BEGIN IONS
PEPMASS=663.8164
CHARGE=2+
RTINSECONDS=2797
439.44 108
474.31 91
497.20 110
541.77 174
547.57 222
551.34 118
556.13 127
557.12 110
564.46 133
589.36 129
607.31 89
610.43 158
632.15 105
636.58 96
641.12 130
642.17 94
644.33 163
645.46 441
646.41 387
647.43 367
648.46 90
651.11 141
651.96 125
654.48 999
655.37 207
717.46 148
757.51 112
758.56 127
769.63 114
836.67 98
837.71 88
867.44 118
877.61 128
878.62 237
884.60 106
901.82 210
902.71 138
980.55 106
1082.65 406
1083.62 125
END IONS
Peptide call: (-17.03)-QQQELQELDGR
Probability: 0.95
PTMs: cyclisation to pyroglutamate on the N-terminus; Molecular formula: C54H87N17O22; Calculated monoisotopic mass: 1325.6212 Da; Intensity explained: 25%; Backbone bonds with an ion: 5 of 10; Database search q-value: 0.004; Order not fixed by the main ion series: Q1-E4, D9-R11
Annotated peaks:
m/z 497.20: b4
m/z 589.36: y5
m/z 610.43: b5
m/z 654.48: prec-H2O²⁺
m/z 717.46: y6
m/z 867.44: b7
m/z 980.55: b8

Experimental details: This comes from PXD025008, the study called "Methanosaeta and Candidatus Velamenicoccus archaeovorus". The proteins had been digested by trypsin. Instrument: LTQ Orbitrap Velos (fragmentation by CID). The fragment scans are low resolution (about ±0.5 m/z).